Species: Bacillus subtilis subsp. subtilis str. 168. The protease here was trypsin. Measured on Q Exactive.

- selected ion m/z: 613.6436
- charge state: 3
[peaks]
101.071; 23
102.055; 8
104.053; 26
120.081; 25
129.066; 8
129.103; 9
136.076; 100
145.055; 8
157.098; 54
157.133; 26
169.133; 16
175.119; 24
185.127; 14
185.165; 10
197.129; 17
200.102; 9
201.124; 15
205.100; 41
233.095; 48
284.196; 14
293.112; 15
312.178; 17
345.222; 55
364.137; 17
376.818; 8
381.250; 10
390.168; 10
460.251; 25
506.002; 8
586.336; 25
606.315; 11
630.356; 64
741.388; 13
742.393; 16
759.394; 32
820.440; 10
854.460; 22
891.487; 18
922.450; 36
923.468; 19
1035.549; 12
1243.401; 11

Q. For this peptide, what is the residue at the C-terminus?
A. Arginine, i.e. R.

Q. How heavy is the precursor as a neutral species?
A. 1837.909 Da, from (m/z − 1.00728) × 3.

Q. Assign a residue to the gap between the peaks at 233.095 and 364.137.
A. Gap of 131.042 observed, consistent with residue mass 131.040 for methionine (M).

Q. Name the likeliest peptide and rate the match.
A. TMMIAQQLYEGIDLGR (near certain, 99%)

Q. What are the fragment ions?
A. {"y1": 175.119, "y3": 345.222, "y4": 460.251, "y6": 630.356, "y7": 759.394, "y8": 922.450, "y9": 1035.549, "b2": 233.095, "b3": 364.137, "y7-H2O": 741.388, "a2": 205.100, "IA-CO internal": 157.133, "IA internal": 185.127, "AQ internal": 200.102, "YE internal": 293.112, "imm Q": 101.071, "imm E": 102.055, "imm M": 104.053, "imm Y": 136.076}